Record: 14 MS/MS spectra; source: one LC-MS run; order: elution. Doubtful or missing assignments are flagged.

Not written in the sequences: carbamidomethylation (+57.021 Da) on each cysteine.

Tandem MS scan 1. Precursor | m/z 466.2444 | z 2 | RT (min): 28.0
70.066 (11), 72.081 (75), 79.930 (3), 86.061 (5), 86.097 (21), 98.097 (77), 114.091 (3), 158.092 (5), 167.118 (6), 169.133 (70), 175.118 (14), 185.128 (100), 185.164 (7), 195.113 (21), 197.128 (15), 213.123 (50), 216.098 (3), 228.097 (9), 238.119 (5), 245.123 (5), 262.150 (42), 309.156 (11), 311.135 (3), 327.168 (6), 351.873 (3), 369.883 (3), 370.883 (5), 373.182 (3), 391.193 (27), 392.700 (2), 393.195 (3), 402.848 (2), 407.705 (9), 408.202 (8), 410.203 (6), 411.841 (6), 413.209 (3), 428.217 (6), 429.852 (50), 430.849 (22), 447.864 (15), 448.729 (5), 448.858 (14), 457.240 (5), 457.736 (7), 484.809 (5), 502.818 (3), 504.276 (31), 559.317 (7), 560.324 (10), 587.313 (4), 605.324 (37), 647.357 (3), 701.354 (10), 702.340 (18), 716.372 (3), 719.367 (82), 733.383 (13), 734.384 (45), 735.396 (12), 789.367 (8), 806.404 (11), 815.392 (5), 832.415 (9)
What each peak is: 175.118 y1; 262.150 y2; 391.193 y3; 504.276 y4; 605.324 y5; 719.367 y6; 806.404 y7; 213.123 b2; 327.168 b3; 428.217 b4; 158.092 y1-NH3; 245.123 y2-NH3; 373.182 y3-H2O; 587.313 y5-H2O; 701.354 y6-H2O; 702.340 y6-NH3; 789.367 y7-NH3; 195.113 b2-H2O; 309.156 b3-H2O; 410.203 b4-H2O; 98.097 a1; 185.128 a2; 457.240 prec-H2O^2; 457.736 prec-NH3^2; 216.098 int. NT; 72.081 Imm-V; 86.097 Imm-L/I
Top hit: (+26)-VSNTLESR (prob. 80%); or something else (prob. 20%)

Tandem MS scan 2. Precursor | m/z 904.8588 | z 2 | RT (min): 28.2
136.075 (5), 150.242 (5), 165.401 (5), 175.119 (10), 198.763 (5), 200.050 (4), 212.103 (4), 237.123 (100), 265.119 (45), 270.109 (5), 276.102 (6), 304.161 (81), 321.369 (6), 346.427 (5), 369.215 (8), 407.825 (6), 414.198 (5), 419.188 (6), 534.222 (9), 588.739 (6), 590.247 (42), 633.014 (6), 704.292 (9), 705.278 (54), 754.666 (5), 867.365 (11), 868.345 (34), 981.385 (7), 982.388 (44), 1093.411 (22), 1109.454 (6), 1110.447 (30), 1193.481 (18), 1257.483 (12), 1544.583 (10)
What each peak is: 175.119 y1; 304.161 y2; 419.188 y3; 590.247 y5; 705.278 y6; 868.345 y7; 982.388 y8; 1110.447 y9; 1257.483 y10; 1544.583 y13; 265.119 b2; 1093.411 y9-NH3; 1193.481 y10-CH4SO; 534.222 b5-H2O; 237.123 a2; 276.102 int. M(ox)Q; 136.075 Imm-Y
Top hit: TYTDAM(ox)QNYN(deam)GNDER (prob. 98%)
Modifications: oxidation on M6 and deamidation on N10; Precursor error: +4.2 ppm; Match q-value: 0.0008; Protein match: Tetraspanin-7 (Tspan7, Q62283)

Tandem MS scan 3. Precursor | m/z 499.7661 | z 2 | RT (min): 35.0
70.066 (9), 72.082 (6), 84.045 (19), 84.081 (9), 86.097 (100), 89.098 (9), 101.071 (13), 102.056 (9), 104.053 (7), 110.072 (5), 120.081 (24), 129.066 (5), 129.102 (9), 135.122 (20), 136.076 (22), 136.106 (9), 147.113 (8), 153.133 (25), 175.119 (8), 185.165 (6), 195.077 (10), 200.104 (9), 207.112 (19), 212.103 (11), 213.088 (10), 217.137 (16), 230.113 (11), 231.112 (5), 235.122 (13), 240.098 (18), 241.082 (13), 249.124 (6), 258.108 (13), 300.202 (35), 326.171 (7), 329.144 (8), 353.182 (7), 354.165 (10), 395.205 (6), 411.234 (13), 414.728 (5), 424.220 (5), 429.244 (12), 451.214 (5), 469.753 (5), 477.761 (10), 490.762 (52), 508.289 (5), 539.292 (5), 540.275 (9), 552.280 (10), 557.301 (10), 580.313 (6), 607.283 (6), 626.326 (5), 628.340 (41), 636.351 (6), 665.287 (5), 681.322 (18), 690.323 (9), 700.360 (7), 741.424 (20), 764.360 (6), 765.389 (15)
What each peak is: 153.133 y1; 300.202 y2; 429.244 y3; 557.301 y4; 628.340 y5; 741.424 y6; 258.108 b2; 135.122 y1-H2O; 136.106 y1-NH3; 411.234 y3-H2O; 539.292 y4-H2O; 540.275 y4-NH3; 240.098 b2-H2O; 241.082 b2-NH3; 353.182 b3-H2O; 354.165 b3-NH3; 424.220 b4-H2O; 552.280 b5-H2O; 681.322 b6-H2O; 101.071 a1; 230.113 a2; 490.762 prec-H2O^2; 200.104 int. AQ; 329.144 int. AQE; 84.045 Imm-E-H2O; 86.097 Imm-L/I; 102.056 Imm-E; 120.081 Imm-F
Top hit: QEIAQEFK(+6) (prob. 99%)
Modifications: a heavy SILAC label on K8; Precursor error: +0.1 ppm; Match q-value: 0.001; Protein match: Annexin A5 (Anxa5, P48036)

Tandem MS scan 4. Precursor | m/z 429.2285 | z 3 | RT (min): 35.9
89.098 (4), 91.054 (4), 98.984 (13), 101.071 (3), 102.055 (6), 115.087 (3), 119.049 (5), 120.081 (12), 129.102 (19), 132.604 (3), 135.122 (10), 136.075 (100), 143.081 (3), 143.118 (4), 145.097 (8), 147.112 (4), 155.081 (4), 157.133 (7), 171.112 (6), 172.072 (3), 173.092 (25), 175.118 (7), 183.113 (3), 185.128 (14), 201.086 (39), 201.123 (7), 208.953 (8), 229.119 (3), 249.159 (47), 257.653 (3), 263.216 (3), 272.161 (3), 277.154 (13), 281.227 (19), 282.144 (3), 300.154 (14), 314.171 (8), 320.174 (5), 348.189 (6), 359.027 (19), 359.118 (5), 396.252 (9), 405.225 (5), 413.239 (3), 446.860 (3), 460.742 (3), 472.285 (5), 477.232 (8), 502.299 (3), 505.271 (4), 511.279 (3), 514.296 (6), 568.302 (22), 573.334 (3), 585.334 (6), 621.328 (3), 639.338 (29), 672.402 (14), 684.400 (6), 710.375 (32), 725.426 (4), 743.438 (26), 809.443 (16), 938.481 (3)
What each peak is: none
Top hit: not identified

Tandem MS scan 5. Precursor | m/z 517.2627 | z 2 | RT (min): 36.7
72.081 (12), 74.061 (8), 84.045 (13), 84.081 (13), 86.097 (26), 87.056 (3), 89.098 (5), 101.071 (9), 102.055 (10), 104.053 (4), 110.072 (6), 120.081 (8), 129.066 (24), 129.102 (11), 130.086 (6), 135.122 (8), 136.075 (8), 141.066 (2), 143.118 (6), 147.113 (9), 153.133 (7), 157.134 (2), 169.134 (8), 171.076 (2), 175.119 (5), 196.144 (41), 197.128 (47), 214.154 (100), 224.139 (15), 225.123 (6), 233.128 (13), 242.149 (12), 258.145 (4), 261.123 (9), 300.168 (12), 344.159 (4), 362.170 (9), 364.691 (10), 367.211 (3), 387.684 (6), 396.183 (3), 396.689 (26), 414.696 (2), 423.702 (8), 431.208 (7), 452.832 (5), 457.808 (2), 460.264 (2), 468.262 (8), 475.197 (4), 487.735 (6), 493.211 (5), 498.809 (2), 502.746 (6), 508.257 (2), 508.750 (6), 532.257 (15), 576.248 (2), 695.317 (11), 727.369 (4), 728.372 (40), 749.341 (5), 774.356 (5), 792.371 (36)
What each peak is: 153.133 y1; 300.168 y2; 431.208 y3; 532.257 y4; 695.317 y5; 792.371 y6; 396.689 y6^2; 242.149 b2; 135.122 y1-H2O; 367.211 y3-CH4SO; 728.372 y6-CH4SO; 774.356 y6-H2O; 364.691 y6-CH4SO^2; 387.684 y6-H2O^2; 224.139 b2-H2O; 225.123 b2-NH3; 101.071 a1; 214.154 a2; 508.257 prec-H2O^2; 508.750 prec-NH3^2; 233.128 int. PY-CO; 261.123 int. PY; 344.159 int. PYT-H2O; 362.170 int. PYT; 493.211 int. PYTM; 74.061 Imm-T; 84.045 Imm-Q-NH3; 86.097 Imm-L/I; 104.053 Imm-M; 136.075 Imm-Y
Top hit: QIPYTMM(ox)K(+6) (prob. 95%)
Modifications: oxidation on M7 and a heavy SILAC label on K8; Precursor error: +2.8 ppm; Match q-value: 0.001; Protein match: Solute carrier family 25 member 3 (Slc25a3, Q8VEM8)

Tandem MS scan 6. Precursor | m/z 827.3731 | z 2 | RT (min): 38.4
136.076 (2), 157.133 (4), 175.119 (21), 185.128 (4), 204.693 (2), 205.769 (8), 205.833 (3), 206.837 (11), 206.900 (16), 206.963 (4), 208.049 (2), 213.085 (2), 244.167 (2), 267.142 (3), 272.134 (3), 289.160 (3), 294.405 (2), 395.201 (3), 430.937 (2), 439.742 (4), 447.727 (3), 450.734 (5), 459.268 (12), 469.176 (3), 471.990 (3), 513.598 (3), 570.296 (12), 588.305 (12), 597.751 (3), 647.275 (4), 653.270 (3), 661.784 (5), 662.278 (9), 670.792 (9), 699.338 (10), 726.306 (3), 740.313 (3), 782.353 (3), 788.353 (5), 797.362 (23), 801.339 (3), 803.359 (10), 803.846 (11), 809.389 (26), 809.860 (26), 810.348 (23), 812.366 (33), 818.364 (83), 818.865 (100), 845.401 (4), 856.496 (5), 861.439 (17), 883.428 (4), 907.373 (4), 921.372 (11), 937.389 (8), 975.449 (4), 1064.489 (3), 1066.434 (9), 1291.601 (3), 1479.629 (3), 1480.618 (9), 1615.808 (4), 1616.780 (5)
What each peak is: 175.119 y1; 289.160 y2; 459.268 y4; 588.305 y5; 845.401 y7; 185.128 b2; 937.389 b8; 1066.434 b9; 1479.629 b13; 272.134 y2-NH3; 570.296 y5-H2O; 699.338 y6-H2O; 726.306 y12-H2O^2; 662.278 b6-H2O; 157.133 a2; 818.364 prec-H2O^2; 818.865 prec-NH3^2
Top hit: AIEQSIEQEEGLNR plus a calcium ion in place of two protons (+37.947 Da), site not determined (prob. 90%)
Protein match: Syntaxin-1B (Stx1b, P61264)

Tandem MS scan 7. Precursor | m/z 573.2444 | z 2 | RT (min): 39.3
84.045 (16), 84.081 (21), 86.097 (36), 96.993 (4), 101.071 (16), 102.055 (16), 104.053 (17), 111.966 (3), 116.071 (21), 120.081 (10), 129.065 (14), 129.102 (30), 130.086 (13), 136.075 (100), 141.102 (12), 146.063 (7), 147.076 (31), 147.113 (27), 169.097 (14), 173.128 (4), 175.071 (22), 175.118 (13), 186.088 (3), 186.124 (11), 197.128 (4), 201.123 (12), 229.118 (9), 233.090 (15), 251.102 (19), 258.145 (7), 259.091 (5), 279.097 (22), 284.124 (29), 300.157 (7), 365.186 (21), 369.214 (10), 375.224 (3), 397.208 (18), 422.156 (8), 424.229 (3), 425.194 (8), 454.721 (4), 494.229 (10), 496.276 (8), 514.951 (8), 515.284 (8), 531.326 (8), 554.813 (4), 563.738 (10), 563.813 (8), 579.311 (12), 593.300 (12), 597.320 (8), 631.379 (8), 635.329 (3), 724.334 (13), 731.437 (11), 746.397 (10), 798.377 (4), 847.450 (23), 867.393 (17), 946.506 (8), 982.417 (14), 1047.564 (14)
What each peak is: 147.113 y1; 365.186 y3; 494.229 y4; 593.300 y5; 724.334 y6; 867.393 y7; 982.417 y8; 279.097 b2; 422.156 b3; 129.102 y1-H2O; 130.086 y1-NH3; 425.194 y7-H2O^2; 251.102 a2; 84.045 Imm-E-H2O; 84.081 Imm-K-NH3; 102.055 Imm-E; 104.053 Imm-M; 136.075 Imm-Y
Top hit: YDE(me)MVESMK (prob. 90%)
Modifications: methylation on E3; Precursor error: -3.3 ppm; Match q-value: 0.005; Protein match: 14-3-3 protein epsilon (Ywhae, P62259)

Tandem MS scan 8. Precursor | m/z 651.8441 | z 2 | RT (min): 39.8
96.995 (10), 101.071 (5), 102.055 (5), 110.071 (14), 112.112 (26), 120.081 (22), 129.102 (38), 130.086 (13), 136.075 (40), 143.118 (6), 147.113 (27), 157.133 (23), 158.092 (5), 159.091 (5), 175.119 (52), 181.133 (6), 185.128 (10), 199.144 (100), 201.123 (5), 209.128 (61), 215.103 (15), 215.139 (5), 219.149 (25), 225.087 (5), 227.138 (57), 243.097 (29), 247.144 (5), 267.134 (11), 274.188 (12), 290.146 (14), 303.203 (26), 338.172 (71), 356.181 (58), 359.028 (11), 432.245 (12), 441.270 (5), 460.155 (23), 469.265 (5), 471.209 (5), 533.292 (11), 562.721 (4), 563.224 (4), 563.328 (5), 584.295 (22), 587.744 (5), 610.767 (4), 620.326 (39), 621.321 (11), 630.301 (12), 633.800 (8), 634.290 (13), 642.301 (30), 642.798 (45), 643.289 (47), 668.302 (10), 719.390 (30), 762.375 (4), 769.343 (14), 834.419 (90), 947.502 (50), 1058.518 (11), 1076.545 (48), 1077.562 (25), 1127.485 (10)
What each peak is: 147.113 y1; 303.203 y3; 432.245 y4; 533.292 y5; 620.326 y6; 719.390 y7; 834.419 y8; 947.502 y9; 1076.545 y10; 227.138 b2; 356.181 b3; 469.265 b4; 584.295 b5; 129.102 y1-H2O; 130.086 y1-NH3; 209.128 b2-H2O; 338.172 b3-H2O; 112.112 a1; 199.144 a2; 441.270 a4; 215.103 int. DV; 102.055 Imm-E
Top hit: (+26)-LSEIDVSTEGVK (prob. 85%); or something else (prob. 15%)
Modifications: an acetaldehyde adduct on the N-terminus; Precursor error: +1.7 ppm; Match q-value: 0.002; Protein match: EF-hand domain-containing protein D2 (Efhd2, Q9D8Y0)

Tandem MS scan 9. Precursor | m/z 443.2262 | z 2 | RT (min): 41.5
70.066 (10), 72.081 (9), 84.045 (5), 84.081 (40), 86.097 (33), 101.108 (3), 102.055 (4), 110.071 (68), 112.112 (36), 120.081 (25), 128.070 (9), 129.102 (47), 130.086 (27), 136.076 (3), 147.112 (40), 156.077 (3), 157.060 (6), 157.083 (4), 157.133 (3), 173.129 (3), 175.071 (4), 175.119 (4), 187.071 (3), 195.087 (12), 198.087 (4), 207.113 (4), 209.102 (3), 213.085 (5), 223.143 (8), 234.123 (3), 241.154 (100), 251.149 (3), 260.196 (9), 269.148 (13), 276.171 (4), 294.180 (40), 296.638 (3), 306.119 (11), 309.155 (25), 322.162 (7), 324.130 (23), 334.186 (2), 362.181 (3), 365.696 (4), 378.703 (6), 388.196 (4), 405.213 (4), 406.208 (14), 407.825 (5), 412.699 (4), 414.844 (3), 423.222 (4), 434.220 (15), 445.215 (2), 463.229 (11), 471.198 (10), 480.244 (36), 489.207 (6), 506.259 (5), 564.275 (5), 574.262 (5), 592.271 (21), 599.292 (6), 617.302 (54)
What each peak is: 147.112 y1; 294.180 y2; 423.222 y3; 480.244 y4; 617.302 y5; 309.155 y5^2; 365.696 y6^2; 269.148 b2; 406.208 b3; 463.229 b4; 592.271 b5; 296.638 b5^2; 129.102 y1-H2O; 130.086 y1-NH3; 276.171 y2-H2O; 405.213 y3-H2O; 599.292 y5-H2O; 388.196 b3-H2O; 445.215 b4-H2O; 574.262 b5-H2O; 128.070 a1; 241.154 a2; 564.275 a5; 434.220 prec-H2O^2; 187.071 int. GE; 195.087 int. HG; 251.149 int. LH; 306.119 int. HGE-H2O; 324.130 int. HGE; 471.198 int. HGEF; 84.045 Imm-E-H2O; 84.081 Imm-K-NH3; 86.097 Imm-L/I; 101.108 Imm-K; 102.055 Imm-E; 110.071 Imm-H; 120.081 Imm-F
Top hit: (+26)-ELHGEFK (prob. 85%); or something else (prob. 15%)
Modifications: an acetaldehyde adduct on the N-terminus; Precursor error: -1.5 ppm; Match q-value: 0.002; Protein match: Neuronal membrane glycoprotein M6-b (Gpm6b, P35803)

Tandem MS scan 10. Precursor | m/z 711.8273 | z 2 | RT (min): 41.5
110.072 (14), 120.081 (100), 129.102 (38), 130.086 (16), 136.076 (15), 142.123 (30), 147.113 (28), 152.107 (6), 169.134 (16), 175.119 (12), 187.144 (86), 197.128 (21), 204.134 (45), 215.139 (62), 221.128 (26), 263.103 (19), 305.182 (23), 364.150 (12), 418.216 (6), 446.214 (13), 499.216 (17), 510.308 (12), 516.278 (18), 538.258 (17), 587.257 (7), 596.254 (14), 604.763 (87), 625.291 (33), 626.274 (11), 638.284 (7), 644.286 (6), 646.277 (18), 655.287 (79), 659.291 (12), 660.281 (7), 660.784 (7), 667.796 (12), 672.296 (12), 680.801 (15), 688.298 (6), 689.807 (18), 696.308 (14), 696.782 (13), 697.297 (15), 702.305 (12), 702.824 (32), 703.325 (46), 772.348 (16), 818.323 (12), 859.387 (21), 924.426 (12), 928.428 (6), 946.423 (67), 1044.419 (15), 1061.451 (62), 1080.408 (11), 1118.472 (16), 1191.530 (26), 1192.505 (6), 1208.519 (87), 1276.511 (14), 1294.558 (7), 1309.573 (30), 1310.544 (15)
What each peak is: none
Top hit: unassigned

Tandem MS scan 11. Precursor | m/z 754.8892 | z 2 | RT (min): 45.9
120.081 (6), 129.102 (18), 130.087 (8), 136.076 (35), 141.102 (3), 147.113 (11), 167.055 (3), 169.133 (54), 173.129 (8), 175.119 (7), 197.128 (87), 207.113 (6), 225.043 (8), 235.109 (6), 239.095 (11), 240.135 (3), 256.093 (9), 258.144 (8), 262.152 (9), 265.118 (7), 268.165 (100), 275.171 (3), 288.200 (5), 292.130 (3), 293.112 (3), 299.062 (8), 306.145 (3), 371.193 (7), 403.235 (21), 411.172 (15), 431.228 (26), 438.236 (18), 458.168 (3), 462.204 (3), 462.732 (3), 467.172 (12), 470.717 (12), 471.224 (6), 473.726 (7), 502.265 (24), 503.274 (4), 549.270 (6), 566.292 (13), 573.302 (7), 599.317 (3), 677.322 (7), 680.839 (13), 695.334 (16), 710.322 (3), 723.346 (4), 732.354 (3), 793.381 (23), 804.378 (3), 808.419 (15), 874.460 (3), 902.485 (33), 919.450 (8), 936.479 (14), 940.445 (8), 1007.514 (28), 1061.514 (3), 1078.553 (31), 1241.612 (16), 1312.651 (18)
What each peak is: 147.113 y1; 275.171 y2; 438.236 y3; 566.292 y4; 695.334 y5; 808.419 y6; 936.479 y7; 1007.514 y8; 1078.553 y9; 1241.612 y10; 1312.651 y11; 197.128 b2; 268.165 b3; 431.228 b4; 502.265 b5; 573.302 b6; 129.102 y1-H2O; 130.087 y1-NH3; 258.144 y2-NH3; 549.270 y4-NH3; 677.322 y5-H2O; 919.450 y7-NH3; 169.133 a2; 403.235 a4; 207.113 int. AY-CO; 235.109 int. AY; 292.130 int. QY; 306.145 int. AAY; 371.193 int. QLE; 136.076 Imm-Y
Top hit: (+26)-VAAYAAQLEQYQK (prob. 90%)
Modifications: an acetaldehyde adduct on the N-terminus; Precursor error: -2.2 ppm; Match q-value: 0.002; Protein match: Beta-soluble NSF attachment protein (Napb, P28663)

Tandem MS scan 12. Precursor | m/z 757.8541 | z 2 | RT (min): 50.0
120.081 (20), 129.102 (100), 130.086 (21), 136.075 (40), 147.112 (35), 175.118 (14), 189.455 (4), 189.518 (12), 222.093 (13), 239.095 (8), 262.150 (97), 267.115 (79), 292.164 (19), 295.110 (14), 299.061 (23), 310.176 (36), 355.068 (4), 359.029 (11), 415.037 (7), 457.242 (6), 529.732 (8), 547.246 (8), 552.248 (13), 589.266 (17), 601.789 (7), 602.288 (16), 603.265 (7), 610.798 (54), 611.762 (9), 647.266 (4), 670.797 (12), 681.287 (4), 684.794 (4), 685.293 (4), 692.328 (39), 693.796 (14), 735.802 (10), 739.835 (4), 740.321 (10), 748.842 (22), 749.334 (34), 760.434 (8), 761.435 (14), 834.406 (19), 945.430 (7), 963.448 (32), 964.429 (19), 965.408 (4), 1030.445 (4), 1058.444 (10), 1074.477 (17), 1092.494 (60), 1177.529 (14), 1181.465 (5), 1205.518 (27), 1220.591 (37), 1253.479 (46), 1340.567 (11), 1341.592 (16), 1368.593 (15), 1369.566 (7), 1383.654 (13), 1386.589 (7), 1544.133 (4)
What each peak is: none
Top hit: unassigned

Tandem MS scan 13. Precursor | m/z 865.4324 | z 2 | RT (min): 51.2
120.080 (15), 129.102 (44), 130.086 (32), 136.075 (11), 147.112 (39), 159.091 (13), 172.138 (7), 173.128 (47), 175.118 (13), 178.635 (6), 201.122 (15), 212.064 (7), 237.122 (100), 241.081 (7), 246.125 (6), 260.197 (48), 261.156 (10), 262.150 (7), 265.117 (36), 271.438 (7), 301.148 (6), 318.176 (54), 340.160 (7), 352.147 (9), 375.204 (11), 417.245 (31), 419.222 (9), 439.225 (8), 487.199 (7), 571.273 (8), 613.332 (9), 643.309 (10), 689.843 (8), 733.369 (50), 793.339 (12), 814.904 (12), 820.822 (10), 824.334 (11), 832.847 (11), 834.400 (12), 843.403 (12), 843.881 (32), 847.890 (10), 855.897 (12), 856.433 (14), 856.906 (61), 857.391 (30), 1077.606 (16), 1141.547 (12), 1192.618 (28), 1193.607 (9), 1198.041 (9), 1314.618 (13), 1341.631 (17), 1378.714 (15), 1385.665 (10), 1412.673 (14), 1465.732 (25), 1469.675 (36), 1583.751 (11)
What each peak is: 147.112 y1; 261.156 y2; 318.176 y3; 417.245 y4; 1192.618 y11; 1378.714 y12; 1465.732 y13; 733.369 y13^2; 814.904 y14^2; 265.117 b2; 352.147 b3; 1412.673 b12; 1469.675 b13; 1583.751 b14; 129.102 y1-H2O; 130.086 y1-NH3; 301.148 y3-NH3; 237.122 a2; 856.433 prec-H2O^2; 856.906 prec-NH3^2; 136.075 Imm-Y; 159.091 Imm-W
Top hit: TYSWDNAQVLLVGNK plus a sodium ion in place of a proton (+21.982 Da), site not determined (prob. 65%); or TYSWDNAQVILVGNK and a sodium ion in place of a proton (+21.982 Da), position not fixed by the fragments (prob. 25%)

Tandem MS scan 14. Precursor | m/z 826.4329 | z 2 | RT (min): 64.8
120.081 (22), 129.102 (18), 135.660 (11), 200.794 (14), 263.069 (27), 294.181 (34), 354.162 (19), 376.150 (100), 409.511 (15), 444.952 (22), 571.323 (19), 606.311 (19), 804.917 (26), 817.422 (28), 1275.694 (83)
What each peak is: 571.323 y5; 1275.694 y11; 263.069 b2; 376.150 b3; 817.422 prec-NH3^2; 120.081 Imm-F
Top hit: M(ox)DIPFLSFLPAEVR picked at isotope +1 (prob. 60%); or something else (prob. 40%)

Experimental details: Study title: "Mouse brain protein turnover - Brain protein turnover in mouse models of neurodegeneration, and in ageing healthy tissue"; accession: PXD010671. The sample was obtained from Mus musculus. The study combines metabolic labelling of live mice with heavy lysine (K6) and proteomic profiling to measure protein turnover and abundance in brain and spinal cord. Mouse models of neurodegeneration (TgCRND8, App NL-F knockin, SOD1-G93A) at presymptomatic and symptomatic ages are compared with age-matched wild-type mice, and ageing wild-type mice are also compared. Sample conditions: medium: heavy lysine (13C6-lysine) diet. Digestion of the proteins employed trypsin. The instrument in this experiment was Q Exactive; ions were fragmented by HCD.